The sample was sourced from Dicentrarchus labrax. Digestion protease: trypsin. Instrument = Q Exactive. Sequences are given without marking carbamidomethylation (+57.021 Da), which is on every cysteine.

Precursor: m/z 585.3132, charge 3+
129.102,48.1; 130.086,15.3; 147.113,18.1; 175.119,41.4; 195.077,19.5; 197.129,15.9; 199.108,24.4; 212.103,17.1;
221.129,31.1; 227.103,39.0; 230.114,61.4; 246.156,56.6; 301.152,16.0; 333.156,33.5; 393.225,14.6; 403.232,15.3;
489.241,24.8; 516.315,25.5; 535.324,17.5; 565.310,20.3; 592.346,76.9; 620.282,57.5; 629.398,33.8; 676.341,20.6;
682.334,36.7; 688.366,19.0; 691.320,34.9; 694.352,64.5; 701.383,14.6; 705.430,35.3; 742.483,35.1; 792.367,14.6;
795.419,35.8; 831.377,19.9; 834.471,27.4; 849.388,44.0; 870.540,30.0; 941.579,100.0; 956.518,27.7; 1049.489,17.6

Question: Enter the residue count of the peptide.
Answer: Length: 16 residues.

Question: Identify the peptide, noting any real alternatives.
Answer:
  LAAHTAEPEEIGFQIK (prob. 90%)

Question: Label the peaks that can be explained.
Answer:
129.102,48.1 y1-H2O; 130.086,15.3 y1-NH3; 147.113,18.1 y1; 175.119,41.4 unknown; 195.077,19.5 unknown; 197.129,15.9 unknown; 199.108,24.4 unknown; 212.103,17.1 unknown;
221.129,31.1 unknown; 227.103,39.0 unknown; 230.114,61.4 unknown; 246.156,56.6 unknown; 301.152,16.0 unknown; 333.156,33.5 int. GFQ; 393.225,14.6 b4; 403.232,15.3 unknown;
489.241,24.8 unknown; 516.315,25.5 unknown; 535.324,17.5 y4; 565.310,20.3 b6; 592.346,76.9 y5; 620.282,57.5 unknown; 629.398,33.8 unknown; 676.341,20.6 b7-H2O;
682.334,36.7 unknown; 688.366,19.0 unknown; 691.320,34.9 unknown; 694.352,64.5 b7; 701.383,14.6 unknown; 705.430,35.3 y6; 742.483,35.1 unknown; 792.367,14.6 unknown;
795.419,35.8 unknown; 831.377,19.9 unknown; 834.471,27.4 y7; 849.388,44.0 unknown; 870.540,30.0 unknown; 941.579,100.0 unknown; 956.518,27.7 unknown; 1049.489,17.6 b10